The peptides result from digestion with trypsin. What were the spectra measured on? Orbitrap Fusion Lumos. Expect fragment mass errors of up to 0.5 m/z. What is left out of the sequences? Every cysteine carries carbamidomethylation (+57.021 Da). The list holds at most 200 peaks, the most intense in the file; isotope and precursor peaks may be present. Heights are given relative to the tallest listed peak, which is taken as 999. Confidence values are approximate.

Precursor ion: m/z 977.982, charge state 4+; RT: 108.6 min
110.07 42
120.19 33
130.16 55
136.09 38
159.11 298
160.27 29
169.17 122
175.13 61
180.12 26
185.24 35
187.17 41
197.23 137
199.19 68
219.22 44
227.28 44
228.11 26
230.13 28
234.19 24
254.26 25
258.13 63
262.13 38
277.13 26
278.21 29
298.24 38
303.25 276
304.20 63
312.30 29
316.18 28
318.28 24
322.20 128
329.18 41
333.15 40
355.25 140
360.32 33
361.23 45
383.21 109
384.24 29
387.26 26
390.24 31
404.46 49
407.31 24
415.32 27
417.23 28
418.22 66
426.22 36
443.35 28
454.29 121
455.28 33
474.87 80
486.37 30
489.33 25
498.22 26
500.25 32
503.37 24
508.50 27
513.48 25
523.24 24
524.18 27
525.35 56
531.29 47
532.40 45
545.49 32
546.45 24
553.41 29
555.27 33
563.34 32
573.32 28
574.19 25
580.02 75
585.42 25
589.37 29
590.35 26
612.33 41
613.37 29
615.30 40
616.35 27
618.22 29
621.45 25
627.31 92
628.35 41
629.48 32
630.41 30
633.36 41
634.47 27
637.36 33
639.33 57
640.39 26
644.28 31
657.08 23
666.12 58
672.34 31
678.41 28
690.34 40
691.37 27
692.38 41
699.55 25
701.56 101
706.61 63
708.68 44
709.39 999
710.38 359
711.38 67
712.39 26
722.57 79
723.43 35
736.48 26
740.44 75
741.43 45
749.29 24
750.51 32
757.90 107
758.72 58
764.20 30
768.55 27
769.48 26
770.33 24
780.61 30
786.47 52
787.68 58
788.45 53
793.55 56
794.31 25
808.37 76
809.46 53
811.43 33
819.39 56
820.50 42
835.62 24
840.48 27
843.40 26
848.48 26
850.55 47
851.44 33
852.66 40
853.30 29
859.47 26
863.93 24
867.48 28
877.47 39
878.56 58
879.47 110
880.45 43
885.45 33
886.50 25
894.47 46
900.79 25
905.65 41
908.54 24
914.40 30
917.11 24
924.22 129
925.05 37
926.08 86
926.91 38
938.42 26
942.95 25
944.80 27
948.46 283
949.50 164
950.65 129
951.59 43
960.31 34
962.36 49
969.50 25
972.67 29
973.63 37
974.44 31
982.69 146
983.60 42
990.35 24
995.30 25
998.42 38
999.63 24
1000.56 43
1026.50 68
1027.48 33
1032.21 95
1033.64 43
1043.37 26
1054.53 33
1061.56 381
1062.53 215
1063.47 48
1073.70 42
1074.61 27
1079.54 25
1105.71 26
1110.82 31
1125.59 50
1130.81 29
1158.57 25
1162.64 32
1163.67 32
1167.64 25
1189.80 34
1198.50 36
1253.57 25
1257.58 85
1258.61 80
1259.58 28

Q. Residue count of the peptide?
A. A total of 36 residues.

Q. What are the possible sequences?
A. AIHPLTGEEIPVWAANFVLM[Oxidation]EYGTGAVM[Oxidation]AVPGHDQR - 99%

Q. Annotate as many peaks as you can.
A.
- 175.13: y1
- 303.25: y2
- 418.22: y3
- 555.27: y4
- 612.33: y5
- 709.39: y6
- 355.25: y6(2+)
- 808.37: y7
- 879.47: y8
- 1026.50: y9
- 1125.59: y10
- 1253.57: y12
- 627.31: y12(2+)
- 926.08: y17(2+)
- 982.69: y18(2+)
- 1032.21: y19(2+)
- 322.20: b3
- 633.36: b6
- 948.46: b9
- 1061.56: b10
- 1257.58: b12
- 757.90: b14(2+)
- 924.22: b17(2+)
- 110.07: H immonium
- 136.09: Y immonium
- 159.11: W immonium
- 710.38: y6 iso1
- 880.45: y8 iso1
- 949.50: b9 iso1
- 1027.48: y9 iso1
- 1062.53: b10 iso1
- 1258.61: b12 iso1